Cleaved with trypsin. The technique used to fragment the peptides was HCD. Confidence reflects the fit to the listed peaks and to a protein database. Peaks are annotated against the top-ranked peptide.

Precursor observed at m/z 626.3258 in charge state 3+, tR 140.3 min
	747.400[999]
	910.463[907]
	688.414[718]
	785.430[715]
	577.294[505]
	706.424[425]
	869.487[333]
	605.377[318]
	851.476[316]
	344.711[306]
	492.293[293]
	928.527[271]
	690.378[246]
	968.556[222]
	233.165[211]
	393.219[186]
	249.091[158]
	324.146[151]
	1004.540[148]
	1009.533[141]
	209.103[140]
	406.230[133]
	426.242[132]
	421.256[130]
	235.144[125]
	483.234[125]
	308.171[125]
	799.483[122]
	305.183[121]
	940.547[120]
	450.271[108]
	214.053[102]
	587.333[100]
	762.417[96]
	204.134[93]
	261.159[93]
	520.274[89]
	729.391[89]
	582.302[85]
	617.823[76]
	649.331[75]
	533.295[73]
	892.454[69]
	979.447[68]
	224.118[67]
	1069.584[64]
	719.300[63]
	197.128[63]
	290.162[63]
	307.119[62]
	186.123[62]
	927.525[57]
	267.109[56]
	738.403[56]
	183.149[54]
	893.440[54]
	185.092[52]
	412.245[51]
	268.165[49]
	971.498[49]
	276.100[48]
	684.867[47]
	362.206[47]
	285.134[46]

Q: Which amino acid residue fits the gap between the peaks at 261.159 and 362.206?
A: Spacing 101.047 -> threonine (T), residue mass 101.048.

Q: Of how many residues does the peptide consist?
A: 17 amino acid residues.

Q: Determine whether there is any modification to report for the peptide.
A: Yes; oxidation on M4.

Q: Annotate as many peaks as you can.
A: 204.134: y2 | 450.271: y4 | 587.333: y5 | 785.430: y7 | 393.219: y7++ | 1069.584: y10 | 684.867: y13++ | 261.159: b2 | 362.206: b3 | 979.447: b9 | 186.123: y2-H2O | 233.165: a2

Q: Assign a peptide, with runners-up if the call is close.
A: {"LFTM(+15.99)LGENGIPTHFVGK": "confident, 99%"}
Apparently also in the isolation window: HAVIALTYVYGIGNTSAK, charge 3, m/z 626.68; its peaks: 209.103: b2 | 305.183: y3 | 308.171: b3 | 406.230: y4 | 421.256: b4 | 492.293: b5 | 520.274: y5 | 577.294: y6 | 605.377: b6 | 690.378: y7 | 706.424: b7 | 747.400: y8 | 869.487: b8 | 910.463: y9 | 968.556: b9 | 1009.533: y10